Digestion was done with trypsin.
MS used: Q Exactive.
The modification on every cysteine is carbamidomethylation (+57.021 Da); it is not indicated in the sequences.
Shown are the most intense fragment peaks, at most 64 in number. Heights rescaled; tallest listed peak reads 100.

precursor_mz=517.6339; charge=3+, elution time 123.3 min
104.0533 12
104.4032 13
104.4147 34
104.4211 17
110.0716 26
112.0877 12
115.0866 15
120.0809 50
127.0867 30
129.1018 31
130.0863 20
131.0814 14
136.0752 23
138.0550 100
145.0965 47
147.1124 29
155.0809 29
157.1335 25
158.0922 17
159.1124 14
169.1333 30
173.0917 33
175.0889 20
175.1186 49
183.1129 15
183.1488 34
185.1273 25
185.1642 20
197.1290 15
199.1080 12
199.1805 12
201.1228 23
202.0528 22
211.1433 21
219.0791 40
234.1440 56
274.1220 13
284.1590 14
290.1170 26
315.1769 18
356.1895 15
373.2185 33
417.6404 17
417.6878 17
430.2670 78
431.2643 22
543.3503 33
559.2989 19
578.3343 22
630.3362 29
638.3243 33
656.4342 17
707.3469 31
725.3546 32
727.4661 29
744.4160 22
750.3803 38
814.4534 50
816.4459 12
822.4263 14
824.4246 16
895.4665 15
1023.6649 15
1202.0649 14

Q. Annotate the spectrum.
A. 147.1124 -> y1 +K | 234.1440 -> y2 +S | 430.2670 -> y4 +PV | 543.3503 -> y5 +L | 656.4342 -> y6 +L | 727.4661 -> y7 +A | 315.1769 -> b3 +SAR | 158.0922 -> b3 2+ | 638.3243 -> b6 +PPE | 725.3546 -> b7 +S | 824.4246 -> b8 +V | 895.4665 -> b9 +A | 129.1018 -> y1-H2O | 130.0863 -> y1-NH3 | 707.3469 -> b7-H2O | 131.0814 -> a2 | 284.1590 -> internal PVS | 112.0877 -> imm R-NH3

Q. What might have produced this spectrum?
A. SARPPESVALLPVSK
Match probability: 0.99
Not ruled out: none

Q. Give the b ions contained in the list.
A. b3, b6, b7, b8 and b9.

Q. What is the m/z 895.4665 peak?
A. That's b9 at m/z 895.4665, in other words the first 9 residues (SARPPESVA), charge 1+.